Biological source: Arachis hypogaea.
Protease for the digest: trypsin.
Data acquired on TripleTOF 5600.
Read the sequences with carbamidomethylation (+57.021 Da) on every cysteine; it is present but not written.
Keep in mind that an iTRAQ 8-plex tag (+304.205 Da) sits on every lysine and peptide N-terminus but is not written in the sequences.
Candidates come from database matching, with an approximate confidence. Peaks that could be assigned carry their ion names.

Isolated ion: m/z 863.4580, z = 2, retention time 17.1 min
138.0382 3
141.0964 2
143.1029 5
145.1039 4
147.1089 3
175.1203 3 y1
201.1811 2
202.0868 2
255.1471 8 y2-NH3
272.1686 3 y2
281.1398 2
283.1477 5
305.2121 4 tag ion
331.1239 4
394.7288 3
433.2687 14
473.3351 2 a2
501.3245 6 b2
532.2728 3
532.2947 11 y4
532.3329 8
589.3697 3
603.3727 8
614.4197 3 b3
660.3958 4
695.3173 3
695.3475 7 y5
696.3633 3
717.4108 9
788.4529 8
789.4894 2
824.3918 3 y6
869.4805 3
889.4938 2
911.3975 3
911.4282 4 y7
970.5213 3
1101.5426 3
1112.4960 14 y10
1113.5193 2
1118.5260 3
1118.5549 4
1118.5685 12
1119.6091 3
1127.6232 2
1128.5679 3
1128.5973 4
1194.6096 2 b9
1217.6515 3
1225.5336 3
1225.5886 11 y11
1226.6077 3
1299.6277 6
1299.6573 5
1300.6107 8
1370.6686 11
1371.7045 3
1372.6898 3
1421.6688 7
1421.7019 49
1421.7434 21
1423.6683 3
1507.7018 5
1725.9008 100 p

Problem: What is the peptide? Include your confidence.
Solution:
#1 PVLGGSSEYPYPR: 0.99